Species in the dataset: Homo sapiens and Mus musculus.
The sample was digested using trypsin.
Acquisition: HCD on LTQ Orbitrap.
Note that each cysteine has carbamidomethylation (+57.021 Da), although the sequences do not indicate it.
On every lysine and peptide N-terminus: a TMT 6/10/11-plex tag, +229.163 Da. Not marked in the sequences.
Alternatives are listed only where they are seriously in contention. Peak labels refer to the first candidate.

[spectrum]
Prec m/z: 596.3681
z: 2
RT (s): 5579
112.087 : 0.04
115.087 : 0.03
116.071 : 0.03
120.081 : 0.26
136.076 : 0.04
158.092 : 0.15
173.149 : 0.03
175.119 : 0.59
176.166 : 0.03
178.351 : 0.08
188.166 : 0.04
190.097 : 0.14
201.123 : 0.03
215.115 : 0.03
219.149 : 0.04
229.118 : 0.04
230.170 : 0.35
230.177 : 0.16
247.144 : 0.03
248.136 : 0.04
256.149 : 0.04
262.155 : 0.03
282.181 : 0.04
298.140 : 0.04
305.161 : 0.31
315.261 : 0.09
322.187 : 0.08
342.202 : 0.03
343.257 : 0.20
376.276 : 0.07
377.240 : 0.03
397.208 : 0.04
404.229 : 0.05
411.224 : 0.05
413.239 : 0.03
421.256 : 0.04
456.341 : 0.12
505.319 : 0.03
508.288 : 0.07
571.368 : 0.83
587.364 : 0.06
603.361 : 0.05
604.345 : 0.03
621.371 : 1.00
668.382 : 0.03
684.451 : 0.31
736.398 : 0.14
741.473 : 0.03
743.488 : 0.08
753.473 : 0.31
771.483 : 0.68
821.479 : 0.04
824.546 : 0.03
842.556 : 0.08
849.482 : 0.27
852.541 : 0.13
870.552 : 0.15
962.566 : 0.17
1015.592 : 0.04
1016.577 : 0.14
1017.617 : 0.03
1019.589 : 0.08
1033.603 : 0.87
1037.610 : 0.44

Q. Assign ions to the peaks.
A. 175.119: y1 | 322.187: y2 | 421.256: y3 | 508.288: y4 | 621.371: y5 | 736.398: y6 | 849.482: y7 | 343.257: b1 | 456.341: b2 | 571.368: b3 | 684.451: b4 | 771.483: b5 | 870.552: b6 | 1017.617: b7 | 158.092: y1-NH3 | 305.161: y2-NH3 | 404.229: y3-NH3 | 603.361: y5-H2O | 604.345: y5-NH3 | 753.473: b5-H2O | 852.541: b6-H2O | 315.261: a1 | 743.488: a5 | 842.556: a6 | 587.364: prec-H2O++ | 201.123: int LS | 219.149: int VF-CO | 229.118: int LD | 247.144: int VF | 342.202: int LDL | 112.087: imm. R-NH3 | 120.081: imm. F | 230.170: cleaved tag

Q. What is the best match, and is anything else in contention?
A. LLDLSVFR (prob. 90%); else ILDLSVFR (prob. 10%)
The I/L forms fit the peaks equally well.